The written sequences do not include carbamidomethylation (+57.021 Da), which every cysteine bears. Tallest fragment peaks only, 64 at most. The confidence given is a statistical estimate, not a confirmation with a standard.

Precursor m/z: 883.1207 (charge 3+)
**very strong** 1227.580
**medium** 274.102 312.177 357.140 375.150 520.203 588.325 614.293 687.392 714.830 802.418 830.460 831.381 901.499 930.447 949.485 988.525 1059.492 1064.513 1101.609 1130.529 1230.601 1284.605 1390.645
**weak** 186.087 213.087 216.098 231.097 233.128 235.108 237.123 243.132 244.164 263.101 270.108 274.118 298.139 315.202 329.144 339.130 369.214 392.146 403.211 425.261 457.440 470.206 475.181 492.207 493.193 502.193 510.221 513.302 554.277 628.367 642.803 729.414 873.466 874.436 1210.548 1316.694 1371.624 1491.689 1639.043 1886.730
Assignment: ALKEAAESGMLETSQLSATTALEAPK
Confidence: 0.90
Mods: none
Molecular formula: C112H191N29O42S
Theoretical neutral mass: 2646.3422 Da
Share of listed intensity explained: 15%
Bonds covered: 11 of 25
Source protein: Putative oxysterol-binding protein (CTHT_0014900, G0S1U9)
Protein positions: 711-736
Order not shown by the fragments: A1-A5, A6-E12, S14-Q15, A21-E23, P25-K26
Explained peaks:
  244.164 y2
  315.202 y3
  513.302 b5
  628.367 y6
  729.414 y7
  830.460 y8
  901.499 y9
  988.525 y10
  1101.609 y11
  1230.601 b12
  1316.694 y13
Probable second peptide in the scan: SGETYPAEVNYTFMR, charge 2, m/z 882.90; its peaks: b3 274.102, b4 375.150, y4 554.277, y6 831.381, y7 930.447, y8 1059.492, y9 1130.529, y10 1227.580, y11 1390.645, y12 1491.689

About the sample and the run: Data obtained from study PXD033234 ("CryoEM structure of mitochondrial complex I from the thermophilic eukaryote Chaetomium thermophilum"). Species sampled: Thermochaetoides thermophila. Conditions of this sample: material: purified mitochondrial complex I. The proteins had been digested by trypsin. Instrument: Orbitrap Fusion Lumos, HCD.